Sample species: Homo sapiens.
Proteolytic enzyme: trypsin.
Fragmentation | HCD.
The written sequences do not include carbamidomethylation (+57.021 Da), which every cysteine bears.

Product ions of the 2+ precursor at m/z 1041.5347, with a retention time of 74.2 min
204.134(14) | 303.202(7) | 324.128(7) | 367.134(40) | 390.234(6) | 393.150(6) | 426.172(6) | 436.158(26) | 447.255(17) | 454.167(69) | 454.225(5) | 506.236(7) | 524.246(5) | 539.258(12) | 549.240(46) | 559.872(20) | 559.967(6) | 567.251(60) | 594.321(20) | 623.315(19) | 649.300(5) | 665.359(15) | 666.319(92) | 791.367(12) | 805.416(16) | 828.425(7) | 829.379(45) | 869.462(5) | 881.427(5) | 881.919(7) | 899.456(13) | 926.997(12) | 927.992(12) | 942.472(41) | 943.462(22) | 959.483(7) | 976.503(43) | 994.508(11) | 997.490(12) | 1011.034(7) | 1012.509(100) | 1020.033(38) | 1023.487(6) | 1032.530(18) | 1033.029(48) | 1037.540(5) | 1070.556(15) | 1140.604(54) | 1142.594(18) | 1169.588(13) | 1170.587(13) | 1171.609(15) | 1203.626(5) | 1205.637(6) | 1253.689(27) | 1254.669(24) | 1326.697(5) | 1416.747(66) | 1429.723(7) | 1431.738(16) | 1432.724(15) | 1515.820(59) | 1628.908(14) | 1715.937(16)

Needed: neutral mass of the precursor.
(m/z − 1.00728) × 2 = 2081.055 Da.

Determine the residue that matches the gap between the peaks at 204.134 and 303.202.
The peaks are 99.068 apart, matching valine (V) with residue mass 99.068.

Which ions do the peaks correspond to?
204.13 y2; 303.20 y3; 367.13 b3; 390.23 y4; 426.17 a4; 436.16 b4-18; 447.26 y5; 454.17 b4; 539.26 a5; 549.24 b5-18; 567.25 b5; 594.32 y6; 665.36 y7; 666.32 b6; 828.43 y8; 829.38 b7; 881.43 b16-18^2; 881.92 b16-17^2; 927.00 y17^2; 942.47 b8; 959.48 b18-18^2; 994.51 y10-18; 1012.51 y10; 1032.53 parent-18^2; 1033.03 parent-17^2; 1070.56 b9; 1140.60 y11; 1253.69 y12; 1416.75 y13; 1515.82 y14; 1628.91 y15; 1715.94 y16

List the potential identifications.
{"(carb)-GEHSIVYLKPSYAFGSVGK": "very strong"}